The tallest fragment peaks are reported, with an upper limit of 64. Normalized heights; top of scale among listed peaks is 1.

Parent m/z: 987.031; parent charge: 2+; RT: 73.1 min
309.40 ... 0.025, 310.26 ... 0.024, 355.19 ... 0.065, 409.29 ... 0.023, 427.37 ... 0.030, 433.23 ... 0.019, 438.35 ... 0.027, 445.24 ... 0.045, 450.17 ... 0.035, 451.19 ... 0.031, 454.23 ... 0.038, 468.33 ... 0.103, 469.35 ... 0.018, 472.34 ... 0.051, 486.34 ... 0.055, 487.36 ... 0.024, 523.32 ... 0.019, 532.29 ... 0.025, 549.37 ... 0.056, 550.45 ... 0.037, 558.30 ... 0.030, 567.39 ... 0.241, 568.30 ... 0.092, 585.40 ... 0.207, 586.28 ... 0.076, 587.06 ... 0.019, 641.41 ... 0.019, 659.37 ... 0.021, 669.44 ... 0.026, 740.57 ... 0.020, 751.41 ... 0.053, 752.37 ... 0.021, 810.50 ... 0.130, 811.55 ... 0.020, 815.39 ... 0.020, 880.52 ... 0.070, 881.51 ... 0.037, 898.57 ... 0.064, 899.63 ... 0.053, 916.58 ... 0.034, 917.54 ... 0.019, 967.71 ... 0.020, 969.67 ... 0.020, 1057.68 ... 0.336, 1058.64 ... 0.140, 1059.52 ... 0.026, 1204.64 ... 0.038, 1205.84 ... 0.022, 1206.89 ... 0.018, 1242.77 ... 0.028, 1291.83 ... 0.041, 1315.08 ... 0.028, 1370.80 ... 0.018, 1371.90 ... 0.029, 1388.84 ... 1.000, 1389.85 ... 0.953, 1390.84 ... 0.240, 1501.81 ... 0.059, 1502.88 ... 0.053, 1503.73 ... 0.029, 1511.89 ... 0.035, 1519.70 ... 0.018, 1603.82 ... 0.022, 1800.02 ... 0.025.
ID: LVSATLPSFPWDTIAQAR
Confidence: confident
PTMs: none | Bond coverage: 8 of 17
Fragment assignments: 445.24: y4; 558.30: y5; 659.37: y6; 1057.68: y9; 1204.64: y10; 1291.83: y11; 1388.84: y12; 1501.81: y13; 472.34: b5; 585.40: b6; 916.58: b9; 427.37: y4-H2O; 641.41: y6-H2O; 1370.80: y12-H2O; 454.23: b5-H2O; 567.39: b6-H2O; 898.57: b9-H2O; 568.30: b6-H2O isotope; 586.28: b6 isotope; 917.54: b9 isotope; 1058.64: y9 isotope; 1205.84: y10 isotope; 1389.85: y12 isotope; 1502.88: y13 isotope

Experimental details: This sample is of Cutibacterium granulosum DSM 20700 origin. Enzyme used for proteolysis: trypsin. The measurements used Orbitrap Fusion Lumos as the mass spectrometer and CID for fragmentation. Fragment m/z values are accurate only to about 0.5.